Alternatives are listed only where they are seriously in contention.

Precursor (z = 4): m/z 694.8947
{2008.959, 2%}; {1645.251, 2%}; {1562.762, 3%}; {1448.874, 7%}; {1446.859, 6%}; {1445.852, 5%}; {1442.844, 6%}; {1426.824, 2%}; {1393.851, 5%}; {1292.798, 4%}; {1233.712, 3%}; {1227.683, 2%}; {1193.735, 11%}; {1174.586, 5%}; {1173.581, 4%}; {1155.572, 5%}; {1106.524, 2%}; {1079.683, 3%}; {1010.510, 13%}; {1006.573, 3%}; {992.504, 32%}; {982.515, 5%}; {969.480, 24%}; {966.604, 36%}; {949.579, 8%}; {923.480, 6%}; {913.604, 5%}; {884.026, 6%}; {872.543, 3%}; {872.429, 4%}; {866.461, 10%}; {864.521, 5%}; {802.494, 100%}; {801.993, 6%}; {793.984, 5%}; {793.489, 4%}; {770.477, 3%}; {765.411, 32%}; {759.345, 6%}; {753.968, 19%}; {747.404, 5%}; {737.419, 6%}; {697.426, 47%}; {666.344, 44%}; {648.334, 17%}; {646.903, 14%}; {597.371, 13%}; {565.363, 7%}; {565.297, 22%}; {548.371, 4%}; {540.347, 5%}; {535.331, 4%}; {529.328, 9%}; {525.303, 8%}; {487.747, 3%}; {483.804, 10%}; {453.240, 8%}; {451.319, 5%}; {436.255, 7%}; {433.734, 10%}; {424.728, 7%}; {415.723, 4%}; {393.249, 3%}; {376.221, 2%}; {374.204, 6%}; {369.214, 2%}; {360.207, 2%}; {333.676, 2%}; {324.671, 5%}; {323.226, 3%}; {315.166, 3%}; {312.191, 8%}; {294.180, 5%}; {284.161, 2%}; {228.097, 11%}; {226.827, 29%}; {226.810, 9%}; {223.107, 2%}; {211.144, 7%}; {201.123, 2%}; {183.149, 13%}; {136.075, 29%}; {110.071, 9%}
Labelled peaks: 770.477: y3 | 966.604: y5 | 483.804: y5 2+ | 1079.683: y6 | 540.347: y6 2+ | 1193.735: y7 | 597.371: y7 2+ | 1292.798: y8 | 646.903: y8 2+ | 1393.851: y9 | 697.426: y9 2+ | 753.968: y10 2+ | 802.494: y11 2+ | 535.331: y11 3+ | 884.026: y12 2+ | 1006.573: y15 2+ | 436.255: b1 | 565.297: b2 | 666.344: b3 | 765.411: b4 | 866.461: b5 | 923.480: b6 | 1010.510: b7 | 1173.581: b8 | 949.579: y5-NH3 | 793.489: y11-H2O 2+ | 793.984: y11-NH3 2+ | 648.334: b3-H2O | 747.404: b4-H2O | 992.504: b7-H2O | 1155.572: b8-H2O | 737.419: a4 | 982.515: a7 | 183.149: int. PL-CO | 201.123: int. TV | 211.144: int. PL | 294.180: int. PLT-H2O | 312.191: int. PLT | 315.166: int. TVN | 374.204: int. YPL | 525.303: int. PLTVN | 136.075: imm Y | 1174.586: b8 isotope
Interpretation: [TMTpro]-METVTGSYPLTVNIPVYK[TMTpro]R (prob. 99%)
Modified residues: a TMTpro tag on the N-terminus and a TMTpro tag on K18
Precursor error: +0.2 ppm
Share of listed intensity explained: 72%
Bonds covered: 15 of 18
Protein match: Uncharacterized protein (Bd2778, Q6MJJ9)
Residues: 140-158
Protein's organism: Bdellovibrio bacteriovorus
Precursor neutral mass: 2775.550 Da
Order taken from the database: P15-V16, Y17-R19

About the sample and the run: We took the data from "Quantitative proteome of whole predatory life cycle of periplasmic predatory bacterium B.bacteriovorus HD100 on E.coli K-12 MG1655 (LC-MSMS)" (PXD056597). Sample source (organism): Bdellovibrio bacteriovorus HD100. The sample: strain: HD100 and K-12 MG1655; material: cell pellet; genotype: wild type; medium: Ca/HEPES buffer. Proteins were proteolysed with trypsin. Run on Orbitrap Fusion Lumos.